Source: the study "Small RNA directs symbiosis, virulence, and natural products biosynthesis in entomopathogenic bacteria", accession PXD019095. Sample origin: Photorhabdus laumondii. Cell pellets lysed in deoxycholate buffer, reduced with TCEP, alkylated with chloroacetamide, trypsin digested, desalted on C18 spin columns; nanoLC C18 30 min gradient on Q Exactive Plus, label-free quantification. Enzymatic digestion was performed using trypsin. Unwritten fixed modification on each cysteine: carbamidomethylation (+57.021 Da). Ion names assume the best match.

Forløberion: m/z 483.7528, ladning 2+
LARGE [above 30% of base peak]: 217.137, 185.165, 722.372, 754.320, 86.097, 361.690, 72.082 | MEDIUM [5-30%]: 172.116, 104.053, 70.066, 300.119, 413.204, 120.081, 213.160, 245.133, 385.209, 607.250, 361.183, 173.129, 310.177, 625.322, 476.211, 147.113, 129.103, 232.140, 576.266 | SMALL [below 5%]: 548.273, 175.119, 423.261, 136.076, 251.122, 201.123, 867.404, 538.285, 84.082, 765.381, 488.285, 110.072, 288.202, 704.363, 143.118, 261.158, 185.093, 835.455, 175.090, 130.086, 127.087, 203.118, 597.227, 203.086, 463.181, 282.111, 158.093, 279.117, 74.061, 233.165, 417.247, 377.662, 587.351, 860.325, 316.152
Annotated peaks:
147.11 → y1+
310.18 → y2+
423.26 → y3+
538.29 → y4+
625.32 → y5+
722.37 → y6+
361.69 → y6++
835.46 → y7+
245.13 → b2+
129.10 → y1-H2O+
130.09 → y1-NH3+
704.36 → y6-H2O+
217.14 → a2+
185.09 → int(PS)
282.11 → int(PSD-H2O)
300.12 → int(PSD)
316.15 → int(SDI)
413.20 → int(LPSD)
576.27 → int(PSDIY)
70.07 → imm P
84.08 → imm K-NH3
86.10 → imm L/I
104.05 → imm M
136.08 → imm Y
Putative peptide: MLPSDIYK (0.99)
Molecular formula: C44H71N9O13S
Monoisotopic mass: 965.4892 Da
Precursor mass error: +1.9 ppm
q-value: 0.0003
From protein: Efflux pump membrane transporter (GPY51_11160, A0A6L9JKQ3)
Residues: 780-787